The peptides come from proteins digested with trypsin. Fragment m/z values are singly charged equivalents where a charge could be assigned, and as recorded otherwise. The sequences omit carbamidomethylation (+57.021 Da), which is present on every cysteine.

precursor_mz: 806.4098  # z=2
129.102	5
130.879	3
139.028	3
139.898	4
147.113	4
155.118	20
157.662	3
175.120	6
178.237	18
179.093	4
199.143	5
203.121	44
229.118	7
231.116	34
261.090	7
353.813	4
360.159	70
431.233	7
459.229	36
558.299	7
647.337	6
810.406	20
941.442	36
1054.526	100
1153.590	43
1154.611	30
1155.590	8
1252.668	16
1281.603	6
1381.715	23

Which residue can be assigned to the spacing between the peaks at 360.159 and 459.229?
Gap of 99.070 observed, consistent with residue mass 99.068 for valine (V).

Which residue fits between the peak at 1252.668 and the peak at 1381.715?
Peak-to-peak difference 129.047; matches glutamate (E), residue mass 129.043.

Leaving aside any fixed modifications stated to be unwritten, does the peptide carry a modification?
Modifications to report: none.

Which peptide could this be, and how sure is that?
VMEVVIMYDQEKK [very high]

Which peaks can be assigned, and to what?
y8 = 1054.526 | b3 = 360.159 | a2 = 203.121 | y9 = 1153.590 | b4 = 459.229 | y7 = 941.442 | b2 = 231.116 | y11 = 1381.715 | y6 = 810.406 | y10 = 1252.668 | b5 = 558.299 | a4 = 431.233 | internal-EV = 229.118 | internal-ME = 261.090 | y5 = 647.337 | y1-H2O = 129.102 | internal-VV = 199.143 | y1 = 147.113